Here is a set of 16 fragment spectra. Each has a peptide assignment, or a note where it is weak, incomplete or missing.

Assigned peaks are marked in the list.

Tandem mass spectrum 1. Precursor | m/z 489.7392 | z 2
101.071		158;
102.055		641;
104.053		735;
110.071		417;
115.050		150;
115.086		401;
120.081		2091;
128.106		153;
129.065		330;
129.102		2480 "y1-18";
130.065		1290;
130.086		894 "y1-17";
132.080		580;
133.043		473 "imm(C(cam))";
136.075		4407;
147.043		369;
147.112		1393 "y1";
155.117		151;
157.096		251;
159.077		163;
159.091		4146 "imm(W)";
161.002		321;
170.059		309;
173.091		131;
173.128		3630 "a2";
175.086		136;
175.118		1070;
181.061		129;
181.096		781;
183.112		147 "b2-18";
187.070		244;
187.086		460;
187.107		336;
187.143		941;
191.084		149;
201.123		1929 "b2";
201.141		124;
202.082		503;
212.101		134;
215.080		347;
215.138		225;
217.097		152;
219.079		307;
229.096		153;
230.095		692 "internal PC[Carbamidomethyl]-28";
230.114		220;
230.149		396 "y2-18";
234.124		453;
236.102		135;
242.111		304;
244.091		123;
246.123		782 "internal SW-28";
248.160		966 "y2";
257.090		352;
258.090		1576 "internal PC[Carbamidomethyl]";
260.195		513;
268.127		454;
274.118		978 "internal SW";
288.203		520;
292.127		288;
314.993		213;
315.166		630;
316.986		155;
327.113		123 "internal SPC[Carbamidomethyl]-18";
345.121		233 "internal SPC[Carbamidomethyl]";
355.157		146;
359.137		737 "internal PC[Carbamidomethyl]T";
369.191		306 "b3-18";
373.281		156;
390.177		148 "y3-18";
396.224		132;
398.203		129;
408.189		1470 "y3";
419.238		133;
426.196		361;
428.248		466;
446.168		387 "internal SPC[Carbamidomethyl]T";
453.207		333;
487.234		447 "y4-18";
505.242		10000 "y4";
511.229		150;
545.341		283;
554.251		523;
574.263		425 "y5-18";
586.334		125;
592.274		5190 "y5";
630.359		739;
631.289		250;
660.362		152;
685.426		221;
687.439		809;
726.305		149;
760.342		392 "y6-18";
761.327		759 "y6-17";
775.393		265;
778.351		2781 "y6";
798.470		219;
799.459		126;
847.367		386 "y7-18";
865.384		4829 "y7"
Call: ISWSPC[Carbamidomethyl]TK 99%

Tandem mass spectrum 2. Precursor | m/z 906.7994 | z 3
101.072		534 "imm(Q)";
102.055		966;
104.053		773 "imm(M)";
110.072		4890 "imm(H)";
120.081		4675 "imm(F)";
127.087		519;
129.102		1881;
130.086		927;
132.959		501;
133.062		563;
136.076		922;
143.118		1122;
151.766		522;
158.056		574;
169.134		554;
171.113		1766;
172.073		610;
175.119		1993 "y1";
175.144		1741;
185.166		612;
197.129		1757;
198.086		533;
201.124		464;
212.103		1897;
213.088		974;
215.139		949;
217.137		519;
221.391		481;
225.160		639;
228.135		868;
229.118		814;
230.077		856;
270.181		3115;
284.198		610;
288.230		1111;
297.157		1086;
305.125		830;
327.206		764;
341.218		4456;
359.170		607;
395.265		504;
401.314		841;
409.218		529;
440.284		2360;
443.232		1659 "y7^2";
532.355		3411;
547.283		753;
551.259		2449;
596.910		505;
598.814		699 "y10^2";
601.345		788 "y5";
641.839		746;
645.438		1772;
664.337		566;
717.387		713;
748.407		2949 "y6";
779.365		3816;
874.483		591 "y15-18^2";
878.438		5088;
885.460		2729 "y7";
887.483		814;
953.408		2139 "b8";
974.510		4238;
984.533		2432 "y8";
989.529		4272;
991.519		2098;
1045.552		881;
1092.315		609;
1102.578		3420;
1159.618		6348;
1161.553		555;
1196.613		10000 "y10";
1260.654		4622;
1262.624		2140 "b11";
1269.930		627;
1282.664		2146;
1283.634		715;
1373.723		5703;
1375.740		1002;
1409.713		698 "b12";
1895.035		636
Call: [Carbamyl]-TMPDLHSQPVLFIPDVHFANLQR 30% / another sequence or form 70%

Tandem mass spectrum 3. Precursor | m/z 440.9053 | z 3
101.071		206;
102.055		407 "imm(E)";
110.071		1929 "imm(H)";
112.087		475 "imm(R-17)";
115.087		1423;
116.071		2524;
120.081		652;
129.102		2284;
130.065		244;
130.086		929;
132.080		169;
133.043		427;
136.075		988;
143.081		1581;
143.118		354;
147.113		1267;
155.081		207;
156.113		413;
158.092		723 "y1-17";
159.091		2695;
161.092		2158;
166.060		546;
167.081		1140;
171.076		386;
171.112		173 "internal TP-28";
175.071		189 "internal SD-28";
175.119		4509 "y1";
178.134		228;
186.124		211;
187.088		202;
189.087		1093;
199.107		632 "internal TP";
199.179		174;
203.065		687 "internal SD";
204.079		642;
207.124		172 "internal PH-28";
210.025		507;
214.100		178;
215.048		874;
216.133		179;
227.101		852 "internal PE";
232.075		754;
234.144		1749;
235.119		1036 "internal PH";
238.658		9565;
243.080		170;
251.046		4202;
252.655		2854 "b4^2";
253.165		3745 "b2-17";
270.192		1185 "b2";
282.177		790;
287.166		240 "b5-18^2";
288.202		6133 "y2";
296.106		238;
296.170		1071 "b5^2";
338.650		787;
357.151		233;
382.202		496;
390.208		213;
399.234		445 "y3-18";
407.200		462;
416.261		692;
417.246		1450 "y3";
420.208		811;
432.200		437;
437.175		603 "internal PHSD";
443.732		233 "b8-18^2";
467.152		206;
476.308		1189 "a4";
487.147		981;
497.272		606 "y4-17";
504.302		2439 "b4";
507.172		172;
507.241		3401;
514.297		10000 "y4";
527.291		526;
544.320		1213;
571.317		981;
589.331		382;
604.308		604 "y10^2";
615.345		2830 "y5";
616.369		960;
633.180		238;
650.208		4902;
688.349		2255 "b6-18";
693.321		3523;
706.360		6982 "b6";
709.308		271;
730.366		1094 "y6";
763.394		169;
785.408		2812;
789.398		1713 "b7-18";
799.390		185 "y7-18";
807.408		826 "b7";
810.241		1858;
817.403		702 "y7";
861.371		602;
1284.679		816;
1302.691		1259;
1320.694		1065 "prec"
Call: IRPHSDTPEIR 99%

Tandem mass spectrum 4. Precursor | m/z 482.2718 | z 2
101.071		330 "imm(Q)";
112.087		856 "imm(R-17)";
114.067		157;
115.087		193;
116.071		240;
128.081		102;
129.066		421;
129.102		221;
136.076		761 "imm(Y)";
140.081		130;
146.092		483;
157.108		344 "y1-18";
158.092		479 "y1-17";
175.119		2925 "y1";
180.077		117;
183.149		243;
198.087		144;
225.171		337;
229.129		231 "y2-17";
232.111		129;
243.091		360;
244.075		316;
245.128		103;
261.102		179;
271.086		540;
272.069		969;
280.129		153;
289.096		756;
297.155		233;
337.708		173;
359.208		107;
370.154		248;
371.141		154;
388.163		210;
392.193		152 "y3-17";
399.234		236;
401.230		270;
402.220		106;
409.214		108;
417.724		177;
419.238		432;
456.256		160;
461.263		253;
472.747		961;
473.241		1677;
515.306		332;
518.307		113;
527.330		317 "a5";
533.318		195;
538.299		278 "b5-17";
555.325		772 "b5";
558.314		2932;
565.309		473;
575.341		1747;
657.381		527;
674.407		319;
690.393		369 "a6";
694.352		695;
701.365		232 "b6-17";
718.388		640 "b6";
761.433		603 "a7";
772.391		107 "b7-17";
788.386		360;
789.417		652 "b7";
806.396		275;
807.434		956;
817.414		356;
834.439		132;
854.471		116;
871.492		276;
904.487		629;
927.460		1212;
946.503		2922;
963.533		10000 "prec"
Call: [Carbamyl]-QIAKAYAR 30% / REIFKDR 10% / another sequence or form 60%

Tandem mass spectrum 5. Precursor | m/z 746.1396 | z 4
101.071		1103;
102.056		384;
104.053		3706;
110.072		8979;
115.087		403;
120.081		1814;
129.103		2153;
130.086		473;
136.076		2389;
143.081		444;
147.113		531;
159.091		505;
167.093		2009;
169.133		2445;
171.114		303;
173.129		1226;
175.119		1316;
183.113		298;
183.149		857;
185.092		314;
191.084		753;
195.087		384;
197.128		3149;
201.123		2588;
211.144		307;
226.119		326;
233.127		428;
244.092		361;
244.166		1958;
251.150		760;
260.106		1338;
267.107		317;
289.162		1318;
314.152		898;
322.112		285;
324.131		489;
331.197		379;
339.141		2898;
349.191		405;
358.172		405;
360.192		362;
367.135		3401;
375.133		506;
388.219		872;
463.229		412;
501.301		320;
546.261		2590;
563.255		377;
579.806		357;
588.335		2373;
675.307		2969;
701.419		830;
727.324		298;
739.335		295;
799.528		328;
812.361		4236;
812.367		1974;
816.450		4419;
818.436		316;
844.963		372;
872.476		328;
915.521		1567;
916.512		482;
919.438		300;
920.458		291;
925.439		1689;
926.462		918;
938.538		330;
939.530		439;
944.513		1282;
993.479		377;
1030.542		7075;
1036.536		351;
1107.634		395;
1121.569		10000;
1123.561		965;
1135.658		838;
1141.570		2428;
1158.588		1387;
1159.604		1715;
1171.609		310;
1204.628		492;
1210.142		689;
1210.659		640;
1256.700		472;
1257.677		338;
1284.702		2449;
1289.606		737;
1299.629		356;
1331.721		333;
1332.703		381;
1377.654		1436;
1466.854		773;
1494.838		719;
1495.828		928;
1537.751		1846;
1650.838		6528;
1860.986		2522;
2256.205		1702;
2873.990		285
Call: unassigned

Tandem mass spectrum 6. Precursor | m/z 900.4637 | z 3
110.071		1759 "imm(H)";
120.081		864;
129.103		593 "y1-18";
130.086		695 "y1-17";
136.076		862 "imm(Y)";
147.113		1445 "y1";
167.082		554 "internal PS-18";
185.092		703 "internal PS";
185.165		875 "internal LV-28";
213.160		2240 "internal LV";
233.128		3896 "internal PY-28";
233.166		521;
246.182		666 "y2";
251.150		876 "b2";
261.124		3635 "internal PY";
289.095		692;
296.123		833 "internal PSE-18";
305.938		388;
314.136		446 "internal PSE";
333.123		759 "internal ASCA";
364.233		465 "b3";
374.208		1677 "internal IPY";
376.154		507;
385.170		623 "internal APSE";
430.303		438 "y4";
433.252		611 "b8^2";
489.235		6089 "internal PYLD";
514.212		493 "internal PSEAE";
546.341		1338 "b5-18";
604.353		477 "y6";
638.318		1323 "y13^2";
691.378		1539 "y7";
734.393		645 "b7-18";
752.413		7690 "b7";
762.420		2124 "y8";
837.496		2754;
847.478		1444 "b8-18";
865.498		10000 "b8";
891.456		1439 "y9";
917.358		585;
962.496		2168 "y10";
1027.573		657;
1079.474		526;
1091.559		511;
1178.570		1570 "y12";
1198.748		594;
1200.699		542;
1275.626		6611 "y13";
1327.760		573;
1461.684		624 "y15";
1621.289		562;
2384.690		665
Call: HLLSLMGIPYLDAPSEAEASCAALVK 99%

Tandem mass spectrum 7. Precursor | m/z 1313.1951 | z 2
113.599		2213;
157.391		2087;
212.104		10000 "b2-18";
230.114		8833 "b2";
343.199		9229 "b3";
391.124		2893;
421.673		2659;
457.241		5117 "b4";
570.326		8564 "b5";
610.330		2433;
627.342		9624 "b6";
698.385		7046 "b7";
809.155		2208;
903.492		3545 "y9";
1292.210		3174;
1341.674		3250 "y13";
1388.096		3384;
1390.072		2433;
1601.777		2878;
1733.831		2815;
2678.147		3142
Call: [Carbamyl]-SVLNLGALLTTSATAHETVATGEGLR 40% / another sequence or form 60%

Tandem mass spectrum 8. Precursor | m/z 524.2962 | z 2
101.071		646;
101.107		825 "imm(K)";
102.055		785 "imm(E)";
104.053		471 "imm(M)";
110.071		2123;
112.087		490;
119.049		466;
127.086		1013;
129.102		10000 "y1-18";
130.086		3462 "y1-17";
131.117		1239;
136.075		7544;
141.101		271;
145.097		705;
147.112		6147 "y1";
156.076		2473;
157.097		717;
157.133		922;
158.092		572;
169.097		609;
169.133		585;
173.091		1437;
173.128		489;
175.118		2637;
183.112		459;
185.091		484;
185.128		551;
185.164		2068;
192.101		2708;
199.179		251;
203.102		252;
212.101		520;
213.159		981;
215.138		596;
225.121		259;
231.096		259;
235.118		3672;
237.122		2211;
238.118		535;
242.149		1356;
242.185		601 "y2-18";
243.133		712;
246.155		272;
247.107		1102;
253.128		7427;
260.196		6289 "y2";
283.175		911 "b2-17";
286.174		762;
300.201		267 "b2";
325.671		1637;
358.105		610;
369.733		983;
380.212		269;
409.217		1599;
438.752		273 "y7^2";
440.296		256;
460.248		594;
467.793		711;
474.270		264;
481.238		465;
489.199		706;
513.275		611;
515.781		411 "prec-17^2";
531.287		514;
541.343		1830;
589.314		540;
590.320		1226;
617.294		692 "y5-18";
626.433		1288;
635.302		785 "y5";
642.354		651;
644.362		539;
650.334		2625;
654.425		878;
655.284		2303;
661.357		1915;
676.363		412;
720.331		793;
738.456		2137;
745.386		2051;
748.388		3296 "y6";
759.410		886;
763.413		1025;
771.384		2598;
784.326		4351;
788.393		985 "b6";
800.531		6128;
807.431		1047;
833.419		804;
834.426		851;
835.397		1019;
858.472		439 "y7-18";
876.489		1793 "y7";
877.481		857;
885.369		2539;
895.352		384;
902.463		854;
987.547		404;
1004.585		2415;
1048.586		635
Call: K[Carbamyl]KLEMDLK 70% / [Carbamyl]-KKLEMDLK 15% / another sequence or form 15%

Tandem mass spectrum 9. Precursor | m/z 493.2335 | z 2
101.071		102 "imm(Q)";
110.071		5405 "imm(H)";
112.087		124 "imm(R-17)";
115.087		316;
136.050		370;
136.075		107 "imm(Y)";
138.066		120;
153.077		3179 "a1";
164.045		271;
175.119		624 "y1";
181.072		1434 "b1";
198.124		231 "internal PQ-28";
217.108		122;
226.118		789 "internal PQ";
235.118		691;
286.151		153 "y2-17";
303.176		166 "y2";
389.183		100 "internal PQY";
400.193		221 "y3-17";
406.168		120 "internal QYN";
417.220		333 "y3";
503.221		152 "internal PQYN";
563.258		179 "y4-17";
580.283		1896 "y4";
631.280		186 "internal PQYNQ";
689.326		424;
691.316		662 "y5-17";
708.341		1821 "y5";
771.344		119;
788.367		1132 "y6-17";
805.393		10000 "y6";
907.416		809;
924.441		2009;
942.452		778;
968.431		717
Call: [Carbamyl]-HPQYNQR 90%

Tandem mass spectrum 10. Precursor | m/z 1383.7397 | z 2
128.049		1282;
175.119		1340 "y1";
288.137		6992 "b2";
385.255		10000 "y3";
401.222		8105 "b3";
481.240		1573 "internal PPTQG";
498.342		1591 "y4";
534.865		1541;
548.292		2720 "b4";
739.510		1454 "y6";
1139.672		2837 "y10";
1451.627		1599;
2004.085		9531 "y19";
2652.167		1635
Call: [Carbamyl]-IMLFTGGPPTQGPGMVVGDELKIPIR 40% / another sequence or form 60%

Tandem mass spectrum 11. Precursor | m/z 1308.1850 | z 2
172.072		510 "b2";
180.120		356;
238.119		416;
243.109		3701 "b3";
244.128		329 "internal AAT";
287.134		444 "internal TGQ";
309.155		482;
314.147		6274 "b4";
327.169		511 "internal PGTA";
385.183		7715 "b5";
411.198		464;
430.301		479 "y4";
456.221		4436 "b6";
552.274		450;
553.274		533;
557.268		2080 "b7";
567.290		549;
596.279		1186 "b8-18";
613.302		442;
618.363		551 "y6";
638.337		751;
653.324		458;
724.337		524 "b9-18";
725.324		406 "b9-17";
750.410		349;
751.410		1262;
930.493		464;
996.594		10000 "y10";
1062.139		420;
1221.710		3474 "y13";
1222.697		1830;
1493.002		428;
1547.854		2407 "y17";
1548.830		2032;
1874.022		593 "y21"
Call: [Carbamyl]-GAAAAATGQPGTAPAGTPGAPPLAGMAIVK 40% / another sequence or form 60%

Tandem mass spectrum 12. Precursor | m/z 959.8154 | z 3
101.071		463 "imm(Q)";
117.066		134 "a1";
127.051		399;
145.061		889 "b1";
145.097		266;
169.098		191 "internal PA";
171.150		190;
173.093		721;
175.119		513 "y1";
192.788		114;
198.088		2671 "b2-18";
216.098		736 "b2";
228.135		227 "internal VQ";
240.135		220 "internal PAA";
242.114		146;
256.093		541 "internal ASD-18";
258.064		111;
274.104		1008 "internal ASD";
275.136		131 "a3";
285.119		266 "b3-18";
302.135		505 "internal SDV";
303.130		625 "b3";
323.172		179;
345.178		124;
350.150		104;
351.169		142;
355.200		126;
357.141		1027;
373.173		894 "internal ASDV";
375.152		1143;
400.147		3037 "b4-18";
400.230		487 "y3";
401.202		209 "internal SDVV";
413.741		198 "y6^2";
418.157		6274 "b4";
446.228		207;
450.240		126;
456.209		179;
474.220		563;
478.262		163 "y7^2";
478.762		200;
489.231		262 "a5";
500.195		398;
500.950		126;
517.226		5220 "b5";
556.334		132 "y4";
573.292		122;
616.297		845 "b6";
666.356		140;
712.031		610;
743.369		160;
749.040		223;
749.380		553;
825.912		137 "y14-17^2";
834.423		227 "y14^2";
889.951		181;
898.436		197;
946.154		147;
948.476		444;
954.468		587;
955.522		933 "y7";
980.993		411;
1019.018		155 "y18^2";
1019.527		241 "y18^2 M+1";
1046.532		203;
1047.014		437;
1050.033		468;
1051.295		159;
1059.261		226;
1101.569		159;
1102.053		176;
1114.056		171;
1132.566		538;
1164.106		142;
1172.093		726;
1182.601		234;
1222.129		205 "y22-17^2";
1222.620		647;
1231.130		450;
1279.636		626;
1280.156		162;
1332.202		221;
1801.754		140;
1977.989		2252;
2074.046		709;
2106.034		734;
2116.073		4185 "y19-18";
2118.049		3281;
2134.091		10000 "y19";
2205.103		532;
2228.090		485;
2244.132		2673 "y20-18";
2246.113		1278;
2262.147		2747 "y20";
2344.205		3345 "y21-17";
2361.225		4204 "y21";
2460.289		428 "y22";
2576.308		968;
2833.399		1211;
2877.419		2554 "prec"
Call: [Carbamyl]-TASDVVQPAAVQAQGQVNDENRRPQR 90%

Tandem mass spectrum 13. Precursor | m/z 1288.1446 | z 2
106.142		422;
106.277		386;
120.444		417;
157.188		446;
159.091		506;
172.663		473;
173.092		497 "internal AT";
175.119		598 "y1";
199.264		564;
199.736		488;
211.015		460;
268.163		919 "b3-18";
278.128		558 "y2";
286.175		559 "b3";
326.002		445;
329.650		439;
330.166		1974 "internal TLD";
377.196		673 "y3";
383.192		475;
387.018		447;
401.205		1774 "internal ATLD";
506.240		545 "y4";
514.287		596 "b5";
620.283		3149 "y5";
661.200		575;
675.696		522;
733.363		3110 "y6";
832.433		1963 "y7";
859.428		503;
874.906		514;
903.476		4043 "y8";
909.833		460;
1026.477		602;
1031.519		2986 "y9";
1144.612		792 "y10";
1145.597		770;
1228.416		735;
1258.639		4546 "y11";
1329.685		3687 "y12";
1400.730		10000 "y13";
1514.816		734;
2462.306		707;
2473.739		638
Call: IATLDMSSDQIAANLQAVINEVCR 95%

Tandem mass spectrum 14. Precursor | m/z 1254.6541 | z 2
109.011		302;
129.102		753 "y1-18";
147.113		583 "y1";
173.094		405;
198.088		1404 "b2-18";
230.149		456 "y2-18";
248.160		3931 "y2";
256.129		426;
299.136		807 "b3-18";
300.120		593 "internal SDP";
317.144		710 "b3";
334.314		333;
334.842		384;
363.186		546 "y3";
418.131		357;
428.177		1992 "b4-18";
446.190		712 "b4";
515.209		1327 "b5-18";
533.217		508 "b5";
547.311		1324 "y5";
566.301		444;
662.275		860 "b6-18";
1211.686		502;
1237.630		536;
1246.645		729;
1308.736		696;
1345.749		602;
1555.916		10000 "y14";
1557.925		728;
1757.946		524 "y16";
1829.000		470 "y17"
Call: [Carbamyl]-TATESFASDPILYRPVAVALDTK 40% / another sequence or form 60%

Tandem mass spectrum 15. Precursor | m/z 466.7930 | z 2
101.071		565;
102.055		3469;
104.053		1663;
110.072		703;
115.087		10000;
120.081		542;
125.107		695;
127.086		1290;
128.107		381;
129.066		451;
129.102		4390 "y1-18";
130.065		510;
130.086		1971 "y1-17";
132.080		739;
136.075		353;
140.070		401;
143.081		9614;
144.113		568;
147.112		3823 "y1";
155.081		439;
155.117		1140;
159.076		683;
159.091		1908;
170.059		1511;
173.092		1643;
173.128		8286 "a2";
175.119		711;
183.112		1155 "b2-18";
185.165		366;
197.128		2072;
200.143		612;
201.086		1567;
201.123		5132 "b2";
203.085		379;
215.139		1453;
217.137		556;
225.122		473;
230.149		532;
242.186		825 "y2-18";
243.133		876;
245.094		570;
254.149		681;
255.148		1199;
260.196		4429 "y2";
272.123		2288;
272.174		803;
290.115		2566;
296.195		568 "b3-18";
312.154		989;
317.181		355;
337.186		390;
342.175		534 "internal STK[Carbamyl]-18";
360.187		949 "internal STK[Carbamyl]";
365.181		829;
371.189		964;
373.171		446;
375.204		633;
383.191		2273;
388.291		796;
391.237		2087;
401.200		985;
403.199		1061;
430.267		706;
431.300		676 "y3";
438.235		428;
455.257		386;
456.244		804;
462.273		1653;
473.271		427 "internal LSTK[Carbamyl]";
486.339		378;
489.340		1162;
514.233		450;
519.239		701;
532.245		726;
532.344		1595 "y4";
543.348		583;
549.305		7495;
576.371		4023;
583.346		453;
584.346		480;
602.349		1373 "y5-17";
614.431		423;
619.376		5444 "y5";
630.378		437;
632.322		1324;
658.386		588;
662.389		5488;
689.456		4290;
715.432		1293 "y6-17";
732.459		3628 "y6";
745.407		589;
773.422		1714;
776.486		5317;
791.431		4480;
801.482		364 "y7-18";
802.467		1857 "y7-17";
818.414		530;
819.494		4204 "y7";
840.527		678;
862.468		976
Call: LSLSTK[Carbamyl]LK 90%

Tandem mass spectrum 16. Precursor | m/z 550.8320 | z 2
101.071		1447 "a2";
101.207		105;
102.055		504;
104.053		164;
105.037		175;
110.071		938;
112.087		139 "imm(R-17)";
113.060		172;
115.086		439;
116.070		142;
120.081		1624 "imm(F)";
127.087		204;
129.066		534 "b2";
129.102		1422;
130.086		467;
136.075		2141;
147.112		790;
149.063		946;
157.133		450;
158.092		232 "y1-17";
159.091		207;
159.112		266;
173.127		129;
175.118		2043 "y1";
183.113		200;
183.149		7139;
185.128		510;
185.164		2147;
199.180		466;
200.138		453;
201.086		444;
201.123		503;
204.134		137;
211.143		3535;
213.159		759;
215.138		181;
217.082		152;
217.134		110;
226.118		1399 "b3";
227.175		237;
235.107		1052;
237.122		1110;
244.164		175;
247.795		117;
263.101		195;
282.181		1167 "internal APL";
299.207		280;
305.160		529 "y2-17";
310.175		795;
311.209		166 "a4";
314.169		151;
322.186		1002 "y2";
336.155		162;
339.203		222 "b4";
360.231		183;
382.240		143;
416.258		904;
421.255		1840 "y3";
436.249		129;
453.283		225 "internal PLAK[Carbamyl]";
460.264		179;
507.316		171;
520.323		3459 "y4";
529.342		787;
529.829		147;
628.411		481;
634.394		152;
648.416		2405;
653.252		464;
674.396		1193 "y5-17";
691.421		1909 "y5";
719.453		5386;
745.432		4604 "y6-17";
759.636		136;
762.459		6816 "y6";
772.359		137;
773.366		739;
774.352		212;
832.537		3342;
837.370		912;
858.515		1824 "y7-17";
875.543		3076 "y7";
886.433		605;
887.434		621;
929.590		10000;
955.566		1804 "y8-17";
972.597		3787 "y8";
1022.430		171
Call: GAPLAK[Carbamyl]VVFR 90%

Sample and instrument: Organism of origin: Homo sapiens. Affinity-based chemoproteomics was used to find protein targets of the G9a/GLP inhibitor UNC0638 and its inactive control UNC0737. A biotinylated UNC0638 analogue on streptavidin beads enriched binders from MCF7 or PBMC lysates pre-incubated with DMSO, UNC0638 or UNC0737 as competitors. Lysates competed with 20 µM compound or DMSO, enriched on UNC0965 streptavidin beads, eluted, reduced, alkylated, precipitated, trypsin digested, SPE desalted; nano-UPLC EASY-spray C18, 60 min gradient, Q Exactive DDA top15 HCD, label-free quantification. The peptides come from proteins digested with trypsin. Instrument for these spectra: Q Exactive. Fragment peaks have been charge-reduced to 1+ wherever their charge could be determined.